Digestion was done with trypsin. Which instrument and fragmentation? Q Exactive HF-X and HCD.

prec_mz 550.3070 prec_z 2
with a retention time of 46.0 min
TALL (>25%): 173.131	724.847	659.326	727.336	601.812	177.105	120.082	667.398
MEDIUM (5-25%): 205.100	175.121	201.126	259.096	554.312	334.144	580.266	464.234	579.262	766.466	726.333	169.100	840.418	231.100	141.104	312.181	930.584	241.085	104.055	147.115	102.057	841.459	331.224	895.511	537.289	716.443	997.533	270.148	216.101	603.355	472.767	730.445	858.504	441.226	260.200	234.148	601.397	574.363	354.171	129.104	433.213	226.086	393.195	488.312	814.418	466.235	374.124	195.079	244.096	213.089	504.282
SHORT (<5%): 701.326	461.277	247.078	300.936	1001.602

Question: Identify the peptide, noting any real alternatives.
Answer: GFEVILEHR - firm

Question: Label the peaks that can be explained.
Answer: 175.121 is y1; 312.181 is y2; 441.226 is y3; 554.312 is y4; 667.398 is y5; 766.466 is y6; 895.511 is y7; 205.100 is b2; 334.144 is b3; 433.213 is b4; 537.289 is y4-NH3; 177.105 is a2; 102.057 is Imm-E; 120.082 is Imm-F
Further peaks fit a co-eluting peptide: NEQELDILK (2+, m/z 551.30): 147.115 is y1; 244.096 is b2; 260.200 is y2; 488.312 is y4; 601.397 is y5; 730.445 is y6; 858.504 is y7